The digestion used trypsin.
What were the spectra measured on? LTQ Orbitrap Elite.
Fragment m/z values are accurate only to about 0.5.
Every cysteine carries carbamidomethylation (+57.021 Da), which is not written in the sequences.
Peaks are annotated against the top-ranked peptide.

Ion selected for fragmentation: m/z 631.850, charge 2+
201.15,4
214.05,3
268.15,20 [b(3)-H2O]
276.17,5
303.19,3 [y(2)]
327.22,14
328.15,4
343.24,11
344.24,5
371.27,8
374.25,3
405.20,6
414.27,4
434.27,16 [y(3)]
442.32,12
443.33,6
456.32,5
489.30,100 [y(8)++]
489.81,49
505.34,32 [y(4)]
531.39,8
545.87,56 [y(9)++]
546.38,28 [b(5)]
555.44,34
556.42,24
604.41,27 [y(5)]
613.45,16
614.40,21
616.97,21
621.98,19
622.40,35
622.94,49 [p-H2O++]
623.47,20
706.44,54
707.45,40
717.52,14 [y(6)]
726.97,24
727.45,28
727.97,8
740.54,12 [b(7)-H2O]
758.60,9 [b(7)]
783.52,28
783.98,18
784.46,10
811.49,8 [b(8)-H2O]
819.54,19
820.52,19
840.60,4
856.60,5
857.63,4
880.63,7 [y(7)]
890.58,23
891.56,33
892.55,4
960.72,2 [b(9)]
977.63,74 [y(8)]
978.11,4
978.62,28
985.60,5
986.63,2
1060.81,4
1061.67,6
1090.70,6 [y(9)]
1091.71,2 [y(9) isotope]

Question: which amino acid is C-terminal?
That is arginine (R).

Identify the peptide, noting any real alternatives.
#1 ATLPYIVAMQR - 99%